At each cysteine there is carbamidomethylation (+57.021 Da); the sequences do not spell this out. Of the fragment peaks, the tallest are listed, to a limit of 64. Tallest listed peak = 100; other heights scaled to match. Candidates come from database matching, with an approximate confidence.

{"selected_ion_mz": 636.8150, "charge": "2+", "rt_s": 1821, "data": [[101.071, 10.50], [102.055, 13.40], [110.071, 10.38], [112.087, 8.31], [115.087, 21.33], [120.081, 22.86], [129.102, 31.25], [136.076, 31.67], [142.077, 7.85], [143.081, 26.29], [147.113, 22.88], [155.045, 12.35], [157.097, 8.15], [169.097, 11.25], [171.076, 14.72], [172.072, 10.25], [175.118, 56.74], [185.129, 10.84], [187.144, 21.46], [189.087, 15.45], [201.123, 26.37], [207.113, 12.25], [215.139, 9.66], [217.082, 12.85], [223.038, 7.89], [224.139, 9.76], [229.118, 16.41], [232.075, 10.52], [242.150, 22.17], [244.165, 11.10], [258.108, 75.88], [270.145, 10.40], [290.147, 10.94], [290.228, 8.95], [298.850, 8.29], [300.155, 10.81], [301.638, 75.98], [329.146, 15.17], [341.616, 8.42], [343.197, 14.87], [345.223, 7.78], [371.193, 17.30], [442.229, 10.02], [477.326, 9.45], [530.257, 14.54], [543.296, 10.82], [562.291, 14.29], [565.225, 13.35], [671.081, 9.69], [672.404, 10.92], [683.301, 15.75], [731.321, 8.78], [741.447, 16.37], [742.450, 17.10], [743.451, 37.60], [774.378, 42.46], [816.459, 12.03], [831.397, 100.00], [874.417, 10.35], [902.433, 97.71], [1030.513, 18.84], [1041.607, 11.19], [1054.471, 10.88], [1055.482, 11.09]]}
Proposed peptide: AADIAGPFPEER
Est. probability: 0.99
Mods: none
Calculated mass: 1271.6146 Da
Error: +0.7 ppm
Explained intensity: 44%
Cleavages seen: 7 of 11
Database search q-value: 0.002
Observed mass: 1271.615 Da
Peptide ends: one end was not made by the enzyme
Stretches of unproven order: P7-F8, P9-E11
Ion assignments: 102.06 immonium E, 112.09 immonium R-17, 115.09 a2, 120.08 immonium F, 143.08 b2, 175.12 y1, 242.15 internal IAG, 258.11 b3, 300.16 internal ADI, 343.20 a4, 371.19 b4, 442.23 b5, 530.26 y4, 774.38 y6, 831.40 y7, 902.43 y8

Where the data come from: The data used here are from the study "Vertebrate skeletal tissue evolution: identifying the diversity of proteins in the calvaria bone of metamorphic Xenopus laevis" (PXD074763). Source species: Xenopus laevis. Sample conditions: material: calvaria bone (frontoparietal); time: stage NF60 (metamorphic tadpole). Protein digestion was performed with trypsin. Recorded with HCD fragmentation (instrument: Q Exactive HF-X).